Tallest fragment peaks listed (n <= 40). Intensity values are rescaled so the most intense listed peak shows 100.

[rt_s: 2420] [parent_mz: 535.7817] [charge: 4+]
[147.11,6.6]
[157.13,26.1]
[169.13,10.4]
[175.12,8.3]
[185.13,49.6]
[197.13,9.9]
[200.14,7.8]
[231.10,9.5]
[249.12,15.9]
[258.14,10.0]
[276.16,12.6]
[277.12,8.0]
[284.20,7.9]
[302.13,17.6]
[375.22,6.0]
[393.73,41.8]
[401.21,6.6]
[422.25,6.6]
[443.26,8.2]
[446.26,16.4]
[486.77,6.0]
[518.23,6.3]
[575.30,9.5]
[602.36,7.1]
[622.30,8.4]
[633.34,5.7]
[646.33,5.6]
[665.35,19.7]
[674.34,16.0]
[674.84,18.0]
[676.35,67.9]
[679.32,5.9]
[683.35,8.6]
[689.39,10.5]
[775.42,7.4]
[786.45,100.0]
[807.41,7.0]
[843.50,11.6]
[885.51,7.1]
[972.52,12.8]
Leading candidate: GGQEHLGKPVFNTVTEAVEK (99%)
Molecular formula: C94H150N26O31
Monoisotopic mass: 2139.0960 Da
Mass error: +0.8 ppm
Backbone bonds with an ion: 11 of 19
From protein: Succinate--CoA ligase [ADP-forming] subunit alpha (sucD, A0A1H4RTW8)
Position in protein: 44-63
Neutral mass: 2139.098 Da
Residues whose order the peaks leave open: G1-Q3, E4-L6, P9-T13
Assigned peaks: 676.35 (y6); 665.35 (b19+++); 674.84 (b13-NH3++); 302.13 (int TEA); 446.26 (y4); 674.34 (b13-H2O++); 276.16 (y2); 258.14 (y2-H2O); 575.30 (y5); 683.35 (b13++); 622.30 (b6); 775.42 (y7); 807.41 (b8); 147.11 (y1); 401.21 (int VTEA); 375.22 (y3); 679.32 (b7); 633.34 (y17+++)

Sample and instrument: The biological source of the sample is Maribacter sp. MAR_2009_72. Sample conditions: strain: MAR_2009_72 (DSM 29384); material: cells; medium: HaHa_100V with 0.3 g/L casamino acids; treatment: galactose; dose: 2 g/L; time: harvest at OD600 0.25. Peptides were produced with trypsin as the protease. Note that the data were acquired on Q Exactive HF with HCD fragmentation.